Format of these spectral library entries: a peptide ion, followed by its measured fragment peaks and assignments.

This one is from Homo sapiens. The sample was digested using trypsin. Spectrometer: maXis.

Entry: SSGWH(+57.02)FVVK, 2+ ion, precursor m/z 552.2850
312.70;14 | 329.17;11 | 356.17;10 | 375.18;12 | 415.71;15
429.70;17 b7 2+ | 443.76;13 | 453.21;18 | 493.33;12 | 495.22;12
515.27;11 | 518.17;10 | 534.27;11 | 539.33;11 | 543.29;14
554.78;80 | 583.27;14 | 602.33;21 | 612.25;47 b5 | 620.62;12
651.28;13 | 684.32;14 | 685.32;17 | 686.40;27 y5 | 728.70;11
759.32;20 b6 | 765.39;11 | 775.41;11 | 787.48;13 | 858.40;18 b7
860.41;13 | 862.43;14 | 889.49;11 | 929.51;55 y7 | 1016.53;44 y8
1045.51;13 | 1053.51;17 | 1061.46;33 | 1090.53;26 | 1103.56;100 prec
Assignment confidence: 90%